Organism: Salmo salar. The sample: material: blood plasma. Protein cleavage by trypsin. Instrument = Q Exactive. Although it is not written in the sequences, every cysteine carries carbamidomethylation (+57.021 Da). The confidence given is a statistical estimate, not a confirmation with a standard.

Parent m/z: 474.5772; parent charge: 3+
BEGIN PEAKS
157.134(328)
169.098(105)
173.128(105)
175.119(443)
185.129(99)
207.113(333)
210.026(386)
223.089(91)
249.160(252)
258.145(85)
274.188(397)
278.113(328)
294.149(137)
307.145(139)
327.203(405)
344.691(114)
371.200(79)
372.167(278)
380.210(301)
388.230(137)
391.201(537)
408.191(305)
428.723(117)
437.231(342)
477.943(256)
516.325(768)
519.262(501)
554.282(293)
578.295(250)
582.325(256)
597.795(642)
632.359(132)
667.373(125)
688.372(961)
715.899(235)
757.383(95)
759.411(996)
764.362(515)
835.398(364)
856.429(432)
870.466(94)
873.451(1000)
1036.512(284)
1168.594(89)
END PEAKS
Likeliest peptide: GGISAYNAGDKNVR
Match confidence: 99%
Not ruled out: -
Formula: C59H96N20O21
Calculated monoisotopic mass: 1420.7059 Da
Cleavages seen: 10 of 13
Observed mass: 1420.710 Da
Stretches of unproven order: G1-I3, G9-D10
Assignments:
BEGIN PEAKS
157.134(328) <?>
169.098(105) <?>
173.128(105) <?>
175.119(443) <y1>
185.129(99) <?>
207.113(333) <?>
210.026(386) <?>
223.089(91) <?>
249.160(252) <?>
258.145(85) <int. GIS>
274.188(397) <y2>
278.113(328) <int. YN>
294.149(137) <?>
307.145(139) <?>
327.203(405) <?>
344.691(114) <y6^2+>
371.200(79) <y3-NH3>
372.167(278) <?>
380.210(301) <y7^2+>
388.230(137) <y3>
391.201(537) <?>
408.191(305) <?>
428.723(117) <?>
437.231(342) <y8^2+>
477.943(256) <?>
516.325(768) <y4>
519.262(501) <?>
554.282(293) <y10^2+>
578.295(250) <?>
582.325(256) <?>
597.795(642) <y11^2+>
632.359(132) <?>
667.373(125) <?>
688.372(961) <y6>
715.899(235) <?>
757.383(95) <?>
759.411(996) <y7>
764.362(515) <?>
835.398(364) <?>
856.429(432) <y8-NH3>
870.466(94) <?>
873.451(1000) <y8>
1036.512(284) <y9>
1168.594(89) <?>
END PEAKS